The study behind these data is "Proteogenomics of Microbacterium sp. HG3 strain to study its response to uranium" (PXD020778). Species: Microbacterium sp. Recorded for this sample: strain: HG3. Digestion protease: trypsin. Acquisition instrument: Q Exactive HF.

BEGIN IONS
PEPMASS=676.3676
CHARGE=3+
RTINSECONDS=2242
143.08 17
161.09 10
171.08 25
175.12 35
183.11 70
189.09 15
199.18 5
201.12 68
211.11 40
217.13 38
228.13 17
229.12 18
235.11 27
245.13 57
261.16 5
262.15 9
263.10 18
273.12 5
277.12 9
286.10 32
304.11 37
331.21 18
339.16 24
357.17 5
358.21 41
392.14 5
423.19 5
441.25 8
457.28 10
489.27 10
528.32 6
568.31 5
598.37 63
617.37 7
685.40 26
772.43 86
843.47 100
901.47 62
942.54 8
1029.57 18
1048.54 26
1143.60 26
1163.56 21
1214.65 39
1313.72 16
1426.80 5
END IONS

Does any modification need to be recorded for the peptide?
Modifications to report: none.

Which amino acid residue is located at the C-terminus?
Residue: arginine (R).

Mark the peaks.
175.12: y1
201.12: a2
211.11: b2-H2O
229.12: b2
273.12: ANS internal
339.16: b3-H2O
357.17: b3
358.21: PFL internal
457.28: PFLV internal
489.27: y4
528.32: PFLVA internal
617.37: y5
843.47: y7
942.54: y8
1029.57: y9
1143.60: y10
1214.65: y11
1313.72: y12
1426.80: y13

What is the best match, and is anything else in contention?
1) EVQPFLVANSVPEKGKER	secure, 99%

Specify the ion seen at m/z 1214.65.
mz=1214.65; ion=y11; description=the last 11 residues (ANSVPEKGKER), charge 1+